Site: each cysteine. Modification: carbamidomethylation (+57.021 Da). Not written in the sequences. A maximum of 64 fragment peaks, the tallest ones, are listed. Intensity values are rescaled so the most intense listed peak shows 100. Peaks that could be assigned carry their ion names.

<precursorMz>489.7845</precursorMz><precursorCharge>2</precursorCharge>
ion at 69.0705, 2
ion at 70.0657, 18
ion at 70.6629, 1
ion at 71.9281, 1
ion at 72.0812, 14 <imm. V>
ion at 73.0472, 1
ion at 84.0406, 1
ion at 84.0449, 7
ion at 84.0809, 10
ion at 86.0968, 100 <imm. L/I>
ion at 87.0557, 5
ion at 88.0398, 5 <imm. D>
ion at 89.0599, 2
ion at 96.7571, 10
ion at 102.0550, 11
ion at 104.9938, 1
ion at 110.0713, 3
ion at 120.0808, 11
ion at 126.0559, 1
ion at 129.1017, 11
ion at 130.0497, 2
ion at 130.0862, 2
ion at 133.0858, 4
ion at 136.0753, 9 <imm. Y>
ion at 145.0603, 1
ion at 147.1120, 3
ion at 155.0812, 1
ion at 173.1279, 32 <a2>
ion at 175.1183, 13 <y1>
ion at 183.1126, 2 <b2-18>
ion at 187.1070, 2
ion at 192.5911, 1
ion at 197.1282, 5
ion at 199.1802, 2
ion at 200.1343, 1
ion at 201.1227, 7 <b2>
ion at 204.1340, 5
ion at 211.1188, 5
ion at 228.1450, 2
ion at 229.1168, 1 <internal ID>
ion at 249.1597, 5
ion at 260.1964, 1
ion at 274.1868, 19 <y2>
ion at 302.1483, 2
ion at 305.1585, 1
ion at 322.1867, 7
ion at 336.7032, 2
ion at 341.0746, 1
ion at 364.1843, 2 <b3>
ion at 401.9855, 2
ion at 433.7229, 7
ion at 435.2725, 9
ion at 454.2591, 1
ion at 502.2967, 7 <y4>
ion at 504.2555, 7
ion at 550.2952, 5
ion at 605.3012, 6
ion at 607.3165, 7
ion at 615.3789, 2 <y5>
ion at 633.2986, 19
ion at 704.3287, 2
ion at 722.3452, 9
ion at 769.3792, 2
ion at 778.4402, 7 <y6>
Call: SIYLIDVR - high, 95%
PTMs: none; Monoisotopic mass: 977.5546 Da; Error: -0.1 ppm; Matched intensity: 49%; Backbone bonds with an ion: 5 of 7; Precursor neutral mass: 977.554 Da; Order not fixed by the main ion series: S1-I2, I5-D6

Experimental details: Sample from Trichoplax sp. H2. Conditions of this sample: material: whole animals. Peptides were generated by digestion with trypsin. Fragmentation by HCD; spectra measured on Q Exactive.